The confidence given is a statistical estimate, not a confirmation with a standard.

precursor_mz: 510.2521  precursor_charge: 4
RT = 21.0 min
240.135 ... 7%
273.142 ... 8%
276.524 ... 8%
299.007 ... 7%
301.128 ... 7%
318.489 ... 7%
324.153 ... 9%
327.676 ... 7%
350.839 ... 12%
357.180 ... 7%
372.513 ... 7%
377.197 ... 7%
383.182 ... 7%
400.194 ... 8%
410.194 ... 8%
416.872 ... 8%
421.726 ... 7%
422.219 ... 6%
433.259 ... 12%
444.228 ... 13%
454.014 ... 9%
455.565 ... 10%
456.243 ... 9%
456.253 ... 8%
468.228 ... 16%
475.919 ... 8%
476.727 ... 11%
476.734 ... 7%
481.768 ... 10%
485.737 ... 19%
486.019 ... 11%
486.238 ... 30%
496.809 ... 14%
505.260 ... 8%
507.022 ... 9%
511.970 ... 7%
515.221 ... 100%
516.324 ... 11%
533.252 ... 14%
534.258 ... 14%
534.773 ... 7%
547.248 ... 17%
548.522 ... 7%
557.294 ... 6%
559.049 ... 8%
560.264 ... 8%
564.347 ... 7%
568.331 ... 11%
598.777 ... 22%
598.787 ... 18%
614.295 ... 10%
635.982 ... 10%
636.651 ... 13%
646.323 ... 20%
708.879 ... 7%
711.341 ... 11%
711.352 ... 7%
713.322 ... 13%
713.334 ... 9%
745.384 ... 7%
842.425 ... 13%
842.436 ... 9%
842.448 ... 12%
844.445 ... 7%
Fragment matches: {"410.194": "y3", "547.248": "y4", "646.323": "y5", "745.384": "y6", "842.436": "y7", "421.726": "y7^2+", "486.238": "y8^2+", "534.773": "y9^2+", "400.194": "b4", "515.221": "b5", "713.322": "b7", "485.737": "b9^2+", "324.153": "b9^3+", "534.258": "b10^2+", "598.777": "b11^2+", "476.727": "b9-H2O^2+", "301.128": "internal HY", "433.259": "internal PVVH", "456.243": "internal PTKE", "711.341": "internal PVVHYD"}
Suggested sequence: ERGGDPTKEPEPVVHYDI, probability 99%
Mass error: -0.5 ppm
Stretches of unproven order: E1-G4, P6-T7, K8-E9, Y16-I18

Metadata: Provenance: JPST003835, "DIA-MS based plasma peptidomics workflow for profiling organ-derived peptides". Source organism: Mus musculus. Sample details: material: hippocampus; extract: endogenous peptide extract. The spectra come from peptides that were not subjected to protease digestion. Recorded on timsTOF HT.